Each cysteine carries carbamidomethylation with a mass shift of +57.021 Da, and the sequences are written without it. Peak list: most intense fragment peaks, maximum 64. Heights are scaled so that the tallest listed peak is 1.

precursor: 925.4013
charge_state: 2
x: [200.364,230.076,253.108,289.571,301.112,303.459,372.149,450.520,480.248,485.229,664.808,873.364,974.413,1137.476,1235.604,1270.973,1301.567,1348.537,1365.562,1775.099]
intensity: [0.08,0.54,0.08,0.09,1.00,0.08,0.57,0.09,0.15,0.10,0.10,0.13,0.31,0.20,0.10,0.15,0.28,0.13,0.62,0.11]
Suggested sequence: NDAAINNYTTM[Dioxidation]ESM[Oxidation]VK (0.85)
Mods: dioxidation on M11 and oxidation on M14 | Formula: C74H120N20O31S2 | Backbone bonds with an ion: 8 of 15 | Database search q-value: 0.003 | Taxon: Flavobacterium johnsoniae | Observed mass: 1848.788 Da | Residues whose order the peaks leave open: N1-D2, T10-E12, S13-K16
Explained peaks: [(480.248, "y4"), (873.364, "y7"), (974.413, "y8"), (1137.476, "y9"), (1365.562, "y11"), (230.076, "b2"), (301.112, "b3"), (372.149, "b4"), (485.229, "b5"), (1301.567, "y11-CH4SO"), (1348.537, "y11-NH3")]

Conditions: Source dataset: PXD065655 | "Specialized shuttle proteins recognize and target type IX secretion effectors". Species: Flavobacterium johnsoniae. Conditions of this sample: strain: CJ1827 (streptomycin-resistant derivative of ATCC 17061); material: cell lysate; medium: Casitone Yeast Extract (CYE); extract: anti-GFP co-immunoprecipitation after DSSO cross-linking. Protease for the digest: trypsin. These spectra were measured on Q Exactive Plus. Note that fragments of known charge are reported as if singly charged.